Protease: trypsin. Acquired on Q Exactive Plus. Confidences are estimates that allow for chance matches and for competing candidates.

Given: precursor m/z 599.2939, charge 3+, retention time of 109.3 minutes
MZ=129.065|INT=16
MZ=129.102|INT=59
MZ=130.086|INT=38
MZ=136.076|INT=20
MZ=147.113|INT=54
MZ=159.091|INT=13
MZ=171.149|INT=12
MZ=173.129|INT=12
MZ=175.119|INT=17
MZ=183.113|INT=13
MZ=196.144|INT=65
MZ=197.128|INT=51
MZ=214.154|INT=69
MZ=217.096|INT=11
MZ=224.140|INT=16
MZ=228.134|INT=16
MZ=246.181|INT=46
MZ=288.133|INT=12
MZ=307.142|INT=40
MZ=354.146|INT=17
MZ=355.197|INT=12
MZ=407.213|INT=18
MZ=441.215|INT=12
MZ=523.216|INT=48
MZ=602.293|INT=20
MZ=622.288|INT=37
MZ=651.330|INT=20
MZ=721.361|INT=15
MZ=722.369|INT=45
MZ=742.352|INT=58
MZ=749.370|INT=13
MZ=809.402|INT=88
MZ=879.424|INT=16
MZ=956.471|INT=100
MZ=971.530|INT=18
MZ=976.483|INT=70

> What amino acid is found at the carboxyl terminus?
K = lysine.

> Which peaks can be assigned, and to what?
| m/z | ion |
|---|---|
| 976.483 | y9 |
| 129.102 | y1-18 |
| 147.113 | y1 |
| 523.216 | y4 |
| 307.142 | y2 |
| 130.086 | y1-17 |
| 622.288 | y5 |
| 602.293 | b6 |
| 129.065 | b2 |
| 879.424 | y8 |
| 721.361 | y6 |
| 749.370 | b7 |
| 355.197 | int. PSAV |

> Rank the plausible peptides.
AGM(+15.99)VLNFAPSAVVSEC(+57.02)K
Confidence: 98%

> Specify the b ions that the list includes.
b2, b6 and b7.

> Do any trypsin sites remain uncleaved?
Count: 0.